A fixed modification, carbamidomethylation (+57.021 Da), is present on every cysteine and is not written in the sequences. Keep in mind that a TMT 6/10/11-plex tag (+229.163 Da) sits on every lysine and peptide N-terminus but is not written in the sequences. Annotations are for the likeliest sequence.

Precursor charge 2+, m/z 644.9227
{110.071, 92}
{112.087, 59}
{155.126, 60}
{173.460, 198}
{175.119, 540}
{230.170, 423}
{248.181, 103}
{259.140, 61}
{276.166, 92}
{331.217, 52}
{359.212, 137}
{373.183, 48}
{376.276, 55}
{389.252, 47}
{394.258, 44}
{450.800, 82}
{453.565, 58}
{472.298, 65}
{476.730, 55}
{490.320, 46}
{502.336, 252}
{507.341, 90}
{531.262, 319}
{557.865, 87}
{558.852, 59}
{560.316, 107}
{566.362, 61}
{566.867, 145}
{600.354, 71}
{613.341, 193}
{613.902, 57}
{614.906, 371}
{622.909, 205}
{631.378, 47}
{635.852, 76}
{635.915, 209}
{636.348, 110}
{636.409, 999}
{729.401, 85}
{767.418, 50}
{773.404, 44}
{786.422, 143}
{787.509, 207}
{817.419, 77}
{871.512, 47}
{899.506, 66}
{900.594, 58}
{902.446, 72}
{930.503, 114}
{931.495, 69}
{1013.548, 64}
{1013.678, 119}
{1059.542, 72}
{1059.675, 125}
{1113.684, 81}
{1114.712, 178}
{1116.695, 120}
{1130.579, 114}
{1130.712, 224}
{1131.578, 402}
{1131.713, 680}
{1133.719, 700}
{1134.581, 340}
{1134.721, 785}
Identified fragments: y1+ +R 175.119, y2+ +T 276.166, y3+ +L 389.252, y4+ +I 502.336, y5+ +E 631.378, b3+ +AKE 787.509, b4+ +I 900.594, b4++ 450.800, b5+ +L 1013.678, b5++ 507.341, b6++ +T 557.865, y2-NH3+ 259.140, precursor-H2O++ 635.915, precursor-NH3++ 636.409, imm R-NH3 112.087, cleaved tag 230.170
Possible identities: {"AKEILTR": "99%"}
Mods: only the fixed ones | Formula: C52[13C]8H107N13[15N]2O15 | Matched intensity: 31% | Backbone bonds with an ion: 5 of 6 | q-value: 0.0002 | Residues whose order the peaks leave open: A1-K2

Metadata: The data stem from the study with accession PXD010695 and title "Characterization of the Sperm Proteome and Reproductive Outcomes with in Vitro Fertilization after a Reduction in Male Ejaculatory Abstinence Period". The sample material stems from Homo sapiens. Recorded for this sample: material: sperm from semen; clinical group: normal. Proteins were subjected to digestion with trypsin. Note that the data were acquired on Orbitrap Fusion with HCD fragmentation.